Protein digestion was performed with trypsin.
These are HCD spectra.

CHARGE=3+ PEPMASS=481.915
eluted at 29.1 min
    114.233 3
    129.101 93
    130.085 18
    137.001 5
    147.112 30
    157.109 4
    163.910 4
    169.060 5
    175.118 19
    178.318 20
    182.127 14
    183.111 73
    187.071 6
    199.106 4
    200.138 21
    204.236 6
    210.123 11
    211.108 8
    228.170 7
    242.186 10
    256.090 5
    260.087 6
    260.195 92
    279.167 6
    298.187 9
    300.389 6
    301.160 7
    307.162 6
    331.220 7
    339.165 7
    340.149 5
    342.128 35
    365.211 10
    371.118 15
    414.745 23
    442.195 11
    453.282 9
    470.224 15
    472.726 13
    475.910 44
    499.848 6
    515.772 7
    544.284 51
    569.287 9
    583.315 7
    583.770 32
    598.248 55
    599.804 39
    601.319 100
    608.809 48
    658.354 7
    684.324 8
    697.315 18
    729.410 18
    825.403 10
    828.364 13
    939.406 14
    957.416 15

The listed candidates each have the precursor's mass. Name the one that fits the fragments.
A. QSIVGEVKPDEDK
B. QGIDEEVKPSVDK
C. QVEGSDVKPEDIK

(C)
A count of matched b and y ions gives 2 for A, 3 for B and 11 for C.

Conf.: almost certain
Identified fragments:
601.319: y5
129.101: y1-H2O
260.195: y2
598.248: b6-H2O
544.284: y10++
608.809: y11++
475.910: precursor-H2O+++
599.804: y11-H2O++
342.128: int PED
583.770: b11-H2O++
147.112: y1
414.745: y7++
200.138: a2
697.315: b7-H2O
130.085: y1-NH3
729.410: y6
470.224: int KPED
210.123: b2-H2O
825.403: b8-H2O
365.211: y6++
242.186: y2-H2O
211.108: b2-NH3
301.160: y5++
228.170: int VK
583.315: y5-H2O
658.354: y12++
339.165: b3-H2O
515.772: y9++
260.087: int GSD
187.071: int EG
340.149: b3-NH3
169.060: int EG-H2O